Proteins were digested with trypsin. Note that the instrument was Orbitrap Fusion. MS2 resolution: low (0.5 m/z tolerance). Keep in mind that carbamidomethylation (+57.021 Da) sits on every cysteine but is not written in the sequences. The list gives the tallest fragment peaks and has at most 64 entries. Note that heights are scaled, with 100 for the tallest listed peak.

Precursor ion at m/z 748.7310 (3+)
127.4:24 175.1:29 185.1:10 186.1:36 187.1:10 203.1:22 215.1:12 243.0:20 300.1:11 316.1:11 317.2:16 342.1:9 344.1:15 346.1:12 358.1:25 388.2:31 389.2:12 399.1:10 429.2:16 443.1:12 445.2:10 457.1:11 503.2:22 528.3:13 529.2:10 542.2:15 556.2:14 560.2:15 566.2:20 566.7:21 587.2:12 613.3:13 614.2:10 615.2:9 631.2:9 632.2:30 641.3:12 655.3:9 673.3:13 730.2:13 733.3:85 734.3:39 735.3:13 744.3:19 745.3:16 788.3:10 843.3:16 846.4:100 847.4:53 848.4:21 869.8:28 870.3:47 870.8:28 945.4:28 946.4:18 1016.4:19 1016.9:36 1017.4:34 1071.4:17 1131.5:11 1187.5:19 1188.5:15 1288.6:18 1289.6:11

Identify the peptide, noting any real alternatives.
AMLEDIAVLTGGQVITEDAGLK [99%]

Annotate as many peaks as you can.
175.1 -> a2, 185.1 -> b2-H2O, 203.1 -> b2, 300.1 -> y3-NH3, 316.1 -> b3, 317.2 -> y3, 388.2 -> y4, 445.2 -> b4, 503.2 -> y5, 542.2 -> b5-H2O, 560.2 -> b5, 566.2 -> y11^2+, 632.2 -> y6, 641.3 -> b13-H2O^2+, 655.3 -> b6-H2O, 673.3 -> b6, 733.3 -> y7, 734.3 -> y7 iso1, 744.3 -> b7, 843.3 -> b8 or y17^2+, 846.4 -> y8, 847.4 -> y8 iso1, 945.4 -> y9, 946.4 -> y9 iso1, 1187.5 -> y12, 1188.5 -> y12 iso1, 1288.6 -> y13, 1289.6 -> y13 iso1

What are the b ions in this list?
b2, b3, b4, b5, b6 and b7.